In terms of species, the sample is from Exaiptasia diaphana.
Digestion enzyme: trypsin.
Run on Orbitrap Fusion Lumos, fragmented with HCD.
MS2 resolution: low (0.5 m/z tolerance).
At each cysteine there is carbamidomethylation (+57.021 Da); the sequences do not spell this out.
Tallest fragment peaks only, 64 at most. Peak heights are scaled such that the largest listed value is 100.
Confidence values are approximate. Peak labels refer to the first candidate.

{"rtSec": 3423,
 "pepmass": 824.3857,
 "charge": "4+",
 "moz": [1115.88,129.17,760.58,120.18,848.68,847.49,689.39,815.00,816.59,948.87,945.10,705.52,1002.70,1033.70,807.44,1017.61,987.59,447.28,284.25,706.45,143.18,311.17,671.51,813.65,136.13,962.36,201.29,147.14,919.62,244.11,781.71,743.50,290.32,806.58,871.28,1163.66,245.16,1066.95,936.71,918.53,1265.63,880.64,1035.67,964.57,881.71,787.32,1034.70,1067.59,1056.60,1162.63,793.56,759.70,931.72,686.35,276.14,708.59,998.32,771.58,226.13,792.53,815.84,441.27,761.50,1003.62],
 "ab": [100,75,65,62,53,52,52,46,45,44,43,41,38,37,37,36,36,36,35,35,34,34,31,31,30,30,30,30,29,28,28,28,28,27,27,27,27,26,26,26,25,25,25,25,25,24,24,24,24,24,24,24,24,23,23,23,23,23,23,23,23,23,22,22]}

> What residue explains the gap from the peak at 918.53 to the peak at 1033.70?
The interval measures 115.17 and matches aspartate (D), residue mass 115.03.

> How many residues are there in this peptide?
29 residues.

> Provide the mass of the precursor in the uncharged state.
Take the m/z, subtract 1.00728, multiply what remains by 4, and you get 3293.514 Da.

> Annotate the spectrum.
147.14: y1 +K | 447.28: y4 +SNV | 689.39: y6 +EL | 760.58: y7 +A | 847.49: y8 +S | 918.53: y9 +A | 1033.70: y10 +D | 1162.63: y11 +E | 1056.60: y28^3 | 671.51: b6 | 880.64: b15^2 | 945.10: b16^2 +E | 1002.70: b17^2 +D | 1066.95: b18^2 +E | 129.17: y1-H2O | 743.50: y7-NH3 | 226.13: b2-NH3 | 771.58: a7 | 761.50: y7 iso1 | 1034.70: y10 iso1

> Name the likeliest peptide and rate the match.
* KNDLEAQLKEM(ox)SDQLEDEEDASAELSNVK, probability 0.99

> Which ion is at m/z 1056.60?
m/z 1056.60 is assigned as y28^3, that is, the last 28 residues (NDLEAQLKEMSDQLEDEEDASAELSNVK), charge 3+.

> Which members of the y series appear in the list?
y1, y4, y6, y7, y8, y9, y10, y11 and y28.